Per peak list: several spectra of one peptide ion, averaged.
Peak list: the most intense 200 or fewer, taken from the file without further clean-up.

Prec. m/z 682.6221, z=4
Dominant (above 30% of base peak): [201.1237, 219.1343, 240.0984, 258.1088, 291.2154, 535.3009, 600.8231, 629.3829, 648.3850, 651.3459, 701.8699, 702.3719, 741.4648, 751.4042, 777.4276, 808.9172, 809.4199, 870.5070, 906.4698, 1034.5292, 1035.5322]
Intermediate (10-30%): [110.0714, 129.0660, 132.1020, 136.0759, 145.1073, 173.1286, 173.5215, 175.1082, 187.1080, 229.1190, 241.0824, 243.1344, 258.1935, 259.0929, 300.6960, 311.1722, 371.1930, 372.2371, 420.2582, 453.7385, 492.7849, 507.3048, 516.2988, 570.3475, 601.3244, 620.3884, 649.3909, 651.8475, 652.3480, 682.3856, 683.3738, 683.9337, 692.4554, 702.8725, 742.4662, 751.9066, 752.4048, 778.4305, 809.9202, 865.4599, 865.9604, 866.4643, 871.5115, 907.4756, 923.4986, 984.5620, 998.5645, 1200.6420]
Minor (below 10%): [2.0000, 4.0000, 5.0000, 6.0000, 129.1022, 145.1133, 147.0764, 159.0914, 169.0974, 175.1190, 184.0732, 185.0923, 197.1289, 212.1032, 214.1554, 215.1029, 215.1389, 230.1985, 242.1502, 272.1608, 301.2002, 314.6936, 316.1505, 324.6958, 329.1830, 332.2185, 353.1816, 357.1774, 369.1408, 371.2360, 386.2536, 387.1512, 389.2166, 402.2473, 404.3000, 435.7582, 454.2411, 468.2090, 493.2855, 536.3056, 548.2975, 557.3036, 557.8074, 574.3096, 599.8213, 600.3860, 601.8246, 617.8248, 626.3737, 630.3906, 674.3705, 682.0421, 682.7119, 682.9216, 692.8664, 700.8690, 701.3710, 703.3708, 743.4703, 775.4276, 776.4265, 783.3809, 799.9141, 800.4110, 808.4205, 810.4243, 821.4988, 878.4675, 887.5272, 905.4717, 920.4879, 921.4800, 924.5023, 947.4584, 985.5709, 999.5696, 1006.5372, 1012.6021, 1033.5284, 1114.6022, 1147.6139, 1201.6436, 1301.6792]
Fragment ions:
ion	m/z
y_1 +K[iTRAQ4plex]	291.22
y_2 +E	420.26
y_3 +K[iTRAQ4plex]	692.46
y_4 +E	821.50
y_5 +Y	984.56
y_5^2	492.78
y_6^2 +E	557.30
y_7 +S	1200.64
y_7^2	600.82
y_8 +T	1301.68
y_8^2	651.35
y_9^2 +T	701.87
y_10^2 +V	751.40
y_11^2 +D	808.92
y_12^2 +L	865.46
b_1 +[iTRAQ4plex]-I	258.19
b_2 +Q	386.25
b_5 +EII	741.46
b_6 +E	870.51
b_7 +Q	998.56
y_2-18	402.25
y_6-18^2	548.30
y_9-18^2	692.87
y_11-18^2	799.91
y_11-17^2	800.41
y_13-18^2	920.49
a_1	230.20
internal DVT	316.15
internal QEI-18	353.18
internal QLD	357.18
internal QEI	371.19
immonium Y	136.08
tag ion	145.11
y_5^2+i	493.29
y_6^2+i	557.81
y_7^2+i	601.32
y_7^2+2i	601.82
y_8^2+i	651.85
y_8^2+2i	652.35
y_9^2+i	702.37
y_9^2+2i	702.87
y_9^2+3i	703.37
b_5+i	742.47
b_5+2i	743.47
y_10^2+i	751.91
y_10^2+2i	752.40
y_11^2+i	809.42
y_11^2+2i	809.92
y_11^2+3i	810.42
y_12^2+i	865.96
y_12^2+2i	866.46
b_6+i	871.51
y_5+i	985.57
b_7+i	999.57
y_7+i	1201.64
Call: [iTRAQ4plex]-IQEIIEQLDVTTSEYEK[iTRAQ4plex]EK[iTRAQ4plex]
How sure: near certain, 99%
Close rivals: n/a
Elemental formula: C112[13C]9H199N26[15N]3O41 | Order not fixed by the main ion series: E3-I5

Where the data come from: The sample originates from Plasmodium falciparum. Acquired with HCD fragmentation.